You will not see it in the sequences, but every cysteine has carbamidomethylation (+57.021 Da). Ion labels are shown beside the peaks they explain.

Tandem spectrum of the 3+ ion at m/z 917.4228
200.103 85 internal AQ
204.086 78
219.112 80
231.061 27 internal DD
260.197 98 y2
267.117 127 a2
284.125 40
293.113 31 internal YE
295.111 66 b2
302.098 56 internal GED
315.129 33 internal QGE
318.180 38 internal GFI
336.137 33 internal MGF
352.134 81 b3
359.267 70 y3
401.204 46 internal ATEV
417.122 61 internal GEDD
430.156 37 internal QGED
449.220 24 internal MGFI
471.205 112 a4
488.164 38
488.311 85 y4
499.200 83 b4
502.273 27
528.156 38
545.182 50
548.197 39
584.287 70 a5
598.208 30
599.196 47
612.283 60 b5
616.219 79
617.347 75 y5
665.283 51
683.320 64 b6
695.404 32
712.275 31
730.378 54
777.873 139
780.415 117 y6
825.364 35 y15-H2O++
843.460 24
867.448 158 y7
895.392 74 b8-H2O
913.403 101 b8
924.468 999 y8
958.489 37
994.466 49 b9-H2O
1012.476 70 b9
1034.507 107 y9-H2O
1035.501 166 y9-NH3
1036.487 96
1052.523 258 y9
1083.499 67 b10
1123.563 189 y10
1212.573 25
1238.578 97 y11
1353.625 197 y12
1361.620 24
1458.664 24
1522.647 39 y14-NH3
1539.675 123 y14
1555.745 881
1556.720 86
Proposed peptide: YMGFIATEVAQGEDDAQGSYEEVLK
Chance of being right: 0.99
Next best: none in contention
Elemental formula: C120H180N28O44S
Calculated monoisotopic mass: 2749.2429 Da
Precursor mass error: +1.3 ppm
Intensity explained: 68%
From protein: Fatty acid synthase subunit beta (SMACR_00840, A0A8S8ZKQ6)
Taxon: Sordaria macrospora

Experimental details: Species: Sordaria macrospora. Protease for the digest: trypsin.